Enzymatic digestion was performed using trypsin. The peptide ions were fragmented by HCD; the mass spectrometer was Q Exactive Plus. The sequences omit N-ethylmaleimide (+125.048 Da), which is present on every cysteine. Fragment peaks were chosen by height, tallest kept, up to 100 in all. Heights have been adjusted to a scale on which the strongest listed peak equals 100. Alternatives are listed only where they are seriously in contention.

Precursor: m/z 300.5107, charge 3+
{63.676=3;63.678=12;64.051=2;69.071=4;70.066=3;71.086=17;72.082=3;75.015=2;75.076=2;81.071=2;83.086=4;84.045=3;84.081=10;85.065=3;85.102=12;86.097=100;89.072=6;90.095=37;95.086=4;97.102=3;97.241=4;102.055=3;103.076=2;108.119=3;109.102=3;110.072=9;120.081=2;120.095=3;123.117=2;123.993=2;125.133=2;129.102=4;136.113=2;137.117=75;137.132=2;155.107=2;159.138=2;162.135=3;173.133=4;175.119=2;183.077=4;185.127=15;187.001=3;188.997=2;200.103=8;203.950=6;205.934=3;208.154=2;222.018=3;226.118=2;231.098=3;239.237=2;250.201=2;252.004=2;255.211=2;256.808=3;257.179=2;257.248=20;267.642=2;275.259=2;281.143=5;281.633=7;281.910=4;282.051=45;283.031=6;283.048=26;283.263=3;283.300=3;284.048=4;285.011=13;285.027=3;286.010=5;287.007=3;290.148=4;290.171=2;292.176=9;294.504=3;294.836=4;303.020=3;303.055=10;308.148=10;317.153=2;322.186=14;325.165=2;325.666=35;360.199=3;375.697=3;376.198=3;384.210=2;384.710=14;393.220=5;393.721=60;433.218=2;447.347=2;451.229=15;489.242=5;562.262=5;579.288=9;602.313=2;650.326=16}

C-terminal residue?
R (arginine).

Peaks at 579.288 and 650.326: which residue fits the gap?
The gap amounts to 71.038; the matching residue is alanine (A) at residue mass 71.037.

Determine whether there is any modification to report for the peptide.
Yes, the following: a heavy SILAC label on K2 and a heavy SILAC label on R7.

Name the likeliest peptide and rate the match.
LK(+8)AQEHR(+10)
How sure: 0.99
Also possible: n/a

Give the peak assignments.
185.127 -> y1 +R(+10) | 322.186 -> y2 +H | 451.229 -> y3 +E | 226.118 -> y3²⁺ | 579.288 -> y4 +Q | 290.148 -> y4²⁺ | 650.326 -> y5 +A | 325.666 -> y5²⁺ | 393.721 -> y6²⁺ +K(+8) | 250.201 -> b2 +LK(+8) | 433.218 -> y3-H2O | 562.262 -> y4-NH3 | 281.143 -> y4-H2O²⁺ | 281.633 -> y4-NH3²⁺ | 317.153 -> y5-NH3²⁺ | 294.504 -> p-H2O³⁺ | 294.836 -> p-NH3³⁺ | 84.045 -> immonium E-H2O | 86.097 -> immonium L/I | 102.055 -> immonium E | 110.072 -> immonium H

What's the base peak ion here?
m/z 86.097 is labelled immonium L/I, which refers to the immonium ion of leucine or isoleucine.